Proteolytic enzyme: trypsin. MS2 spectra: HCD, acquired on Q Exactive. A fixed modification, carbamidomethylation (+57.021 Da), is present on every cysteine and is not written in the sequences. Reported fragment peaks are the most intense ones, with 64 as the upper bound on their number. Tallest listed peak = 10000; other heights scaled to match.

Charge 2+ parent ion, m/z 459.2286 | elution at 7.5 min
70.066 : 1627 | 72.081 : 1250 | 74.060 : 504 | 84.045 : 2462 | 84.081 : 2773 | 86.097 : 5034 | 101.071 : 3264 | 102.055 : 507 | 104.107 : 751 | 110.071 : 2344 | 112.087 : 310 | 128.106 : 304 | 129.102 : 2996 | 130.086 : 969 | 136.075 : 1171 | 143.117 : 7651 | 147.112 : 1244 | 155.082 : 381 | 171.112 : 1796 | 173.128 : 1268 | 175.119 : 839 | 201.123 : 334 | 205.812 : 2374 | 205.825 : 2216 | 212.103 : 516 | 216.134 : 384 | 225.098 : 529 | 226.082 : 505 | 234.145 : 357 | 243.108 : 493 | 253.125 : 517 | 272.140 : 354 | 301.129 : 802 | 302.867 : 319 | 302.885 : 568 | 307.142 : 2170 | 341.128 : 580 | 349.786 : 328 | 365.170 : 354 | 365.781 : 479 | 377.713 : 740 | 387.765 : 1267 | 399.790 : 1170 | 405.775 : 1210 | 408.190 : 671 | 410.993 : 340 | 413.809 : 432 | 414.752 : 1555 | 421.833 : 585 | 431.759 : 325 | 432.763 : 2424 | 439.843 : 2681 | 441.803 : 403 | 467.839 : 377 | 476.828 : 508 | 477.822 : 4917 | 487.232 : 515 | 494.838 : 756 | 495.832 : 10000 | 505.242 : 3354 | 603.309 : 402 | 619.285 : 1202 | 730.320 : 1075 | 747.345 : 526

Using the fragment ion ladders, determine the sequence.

The precursor appears at m/z 459.2286 with charge 2+; its neutral mass is 916.443 Da.

Reading the y ions from the C-terminus, with water plus a proton (19.018) as the start:
y1 147.112: +128.094 = K
y2 307.142: +160.030 = C(+57.02)
y3 408.190: +101.048 = T
y4 505.242: +97.052 = P
y5 619.285: +114.043 = N
y6 747.345: +128.060 = Q
End of the y ladder to MH+: 170.10 = a gap, perhaps A + V, or G + L/I

The steps fix [170.10 Da]QNPTCK, where a mass stands for residues that they leave open.

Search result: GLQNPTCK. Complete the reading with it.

GL accounts for the 170.10 gap (calc. 170.106).
The peptide's calculated mass is 916.444 Da.

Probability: 0.99
Fragment assignments:
70.066,P immonium
74.060,T immonium
84.045,Q-17 immonium
84.081,K-17 immonium
86.097,L/I immonium
101.071,Q immonium
129.102,y1-18
130.086,y1-17
143.117,a2
147.112,y1
171.112,b2
253.125,y4(2+)
307.142,y2
365.170,y6-18(2+)
408.190,y3
487.232,y4-18
505.242,y4
619.285,y5
730.320,y6-17
747.345,y6